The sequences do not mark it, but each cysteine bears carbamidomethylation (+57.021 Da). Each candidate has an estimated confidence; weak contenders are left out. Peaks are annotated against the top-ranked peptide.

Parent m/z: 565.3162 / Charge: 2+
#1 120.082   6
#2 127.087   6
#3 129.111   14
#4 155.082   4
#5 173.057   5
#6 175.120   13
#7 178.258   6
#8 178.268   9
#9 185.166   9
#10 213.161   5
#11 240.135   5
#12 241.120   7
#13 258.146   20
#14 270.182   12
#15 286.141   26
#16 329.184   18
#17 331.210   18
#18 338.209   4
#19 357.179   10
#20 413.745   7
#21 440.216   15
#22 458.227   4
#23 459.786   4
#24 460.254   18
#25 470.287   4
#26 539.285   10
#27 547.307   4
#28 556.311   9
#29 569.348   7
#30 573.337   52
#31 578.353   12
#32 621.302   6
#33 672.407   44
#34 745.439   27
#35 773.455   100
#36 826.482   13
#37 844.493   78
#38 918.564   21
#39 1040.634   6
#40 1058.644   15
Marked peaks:
175.120,y1 +R
331.210,y3 +GV
460.254,y4 +E
573.337,y5 +L
672.407,y6 +V
773.455,y7 +T
844.493,y8 +A
173.057,b2 +N(deam)G
286.141,b3 +L
357.179,b4 +A
458.227,b5 +T
826.482,y8-H2O
413.745,y8-H2O^2
470.287,y9-H2O^2
440.216,b5-H2O
539.285,b6-H2O
258.146,a3
329.184,a4
556.311,parent-H2O^2
185.166,int VL-CO
213.161,int VL
Putative IDs:
1) N(deam)GLATVLEGVR - 0.99
Chemical formula: C48H84N14O17
Monoisotopic mass: 1128.6139 Da
Mass error: +3.5 ppm
Intensity explained: 73%
Cleavages seen: 8 of 10
Source protein: Nodulation protein A (nodA, P24154)
Position in protein: 138-148
Organism: Rhizobium etli
Neutral mass: 1128.618 Da
Order not fixed by the main ion series: N1-G2, G9-V10

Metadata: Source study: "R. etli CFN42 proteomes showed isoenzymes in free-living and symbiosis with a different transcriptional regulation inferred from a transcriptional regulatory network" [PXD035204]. This one is from Rhizobium etli CFN 42. Cleaved with trypsin. Precursors were fragmented using HCD; instrument: LTQ.